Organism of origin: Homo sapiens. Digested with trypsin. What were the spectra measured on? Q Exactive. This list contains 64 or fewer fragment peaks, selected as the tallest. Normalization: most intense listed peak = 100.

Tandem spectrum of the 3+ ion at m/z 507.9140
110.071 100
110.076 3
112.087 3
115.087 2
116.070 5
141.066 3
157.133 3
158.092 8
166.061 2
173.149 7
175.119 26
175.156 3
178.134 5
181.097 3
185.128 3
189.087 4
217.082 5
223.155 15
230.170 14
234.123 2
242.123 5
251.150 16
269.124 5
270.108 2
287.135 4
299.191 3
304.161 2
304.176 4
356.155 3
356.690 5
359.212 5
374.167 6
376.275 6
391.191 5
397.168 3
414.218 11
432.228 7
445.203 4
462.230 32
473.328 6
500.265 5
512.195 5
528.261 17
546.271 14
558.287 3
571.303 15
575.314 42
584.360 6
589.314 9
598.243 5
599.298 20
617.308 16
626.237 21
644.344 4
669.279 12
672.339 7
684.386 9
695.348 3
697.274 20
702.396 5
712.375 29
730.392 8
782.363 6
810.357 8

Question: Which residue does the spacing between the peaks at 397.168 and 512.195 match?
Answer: For a gap of 115.027, the match is aspartate (D), with residue mass 115.027.

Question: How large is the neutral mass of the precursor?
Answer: The value is 1520.720 Da, the product of (m/z − 1.00728) and 3.

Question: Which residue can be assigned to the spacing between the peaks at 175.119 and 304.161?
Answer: Measured gap 129.042 versus residue mass 129.043: a match to glutamate (E).

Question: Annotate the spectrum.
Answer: 110.071 is imm H; 112.087 is imm R-NH3; 157.133 is internal AL-CO; 158.092 is y1-NH3; 175.119 is y1; 185.128 is internal AL; 189.087 is internal SE-CO; 217.082 is internal SE; 223.155 is internal LH-CO; 230.170 is whole tag; 251.150 is internal LH; 287.135 is y2-NH3; 304.161 is y2; 356.690 is y6++; 374.167 is y3-NH3; 391.191 is y3; 397.168 is b1; 414.218 is b2-H3PO4; 445.203 is y4-NH3; 462.230 is y4; 512.195 is b2; 528.261 is b3-H3PO4; 558.287 is y5-NH3; 575.314 is y5; 598.243 is a3; 599.298 is b4-H3PO4; 626.237 is b3; 669.279 is a4; 695.348 is y6-NH3; 697.274 is b4; 712.375 is y6; 782.363 is a5; 810.357 is b5

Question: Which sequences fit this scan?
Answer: (tmt)-S(ph)DNALHLASER, probability 0.99